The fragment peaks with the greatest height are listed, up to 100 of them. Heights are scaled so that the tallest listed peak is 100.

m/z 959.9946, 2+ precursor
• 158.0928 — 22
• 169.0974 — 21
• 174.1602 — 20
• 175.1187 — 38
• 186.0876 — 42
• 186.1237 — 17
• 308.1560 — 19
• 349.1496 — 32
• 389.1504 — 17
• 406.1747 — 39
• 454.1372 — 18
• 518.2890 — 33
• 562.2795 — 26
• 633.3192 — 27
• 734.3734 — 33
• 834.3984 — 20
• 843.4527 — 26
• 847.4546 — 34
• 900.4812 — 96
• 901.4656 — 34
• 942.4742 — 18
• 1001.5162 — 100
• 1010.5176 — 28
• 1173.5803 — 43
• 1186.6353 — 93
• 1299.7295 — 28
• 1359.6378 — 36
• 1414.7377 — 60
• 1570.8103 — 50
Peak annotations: 175.1187 is y1+ | 562.2795 is y5+ | 633.3192 is y6+ | 843.4527 is y8+ | 900.4812 is y9+ | 1001.5162 is y10+ | 1186.6353 is y11+ | 1299.7295 is y12+ | 1570.8103 is y15+ | 186.0876 is b2+ | 349.1496 is b3+ | 406.1747 is b4+ | 1173.5803 is b11+ | 1414.7377 is b14+ | 389.1504 is b4-NH3+ | 158.0928 is a2+
Possible sequences:
1. NAYGVDIK[+57.0215]TGPLAGVC[+57.0215]AR (0.75)
2. something unlisted (0.25)

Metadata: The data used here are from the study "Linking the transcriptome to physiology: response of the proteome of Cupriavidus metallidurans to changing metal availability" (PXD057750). The sample comes from Cupriavidus metallidurans CH34. Ultrasonication, ultracentrifugation into soluble and membrane fractions, SP3 digestion with trypsin/Lys-C, C18 cleanup; 180 min nanoLC gradient, Orbitrap Exploris 480 with FAIMS, label-free. Recorded for this sample: medium: Tris-buffered mineral salt medium with sodium gluconate. For digestion, trypsin was used. MS2 spectra: HCD, acquired on Orbitrap Exploris 480.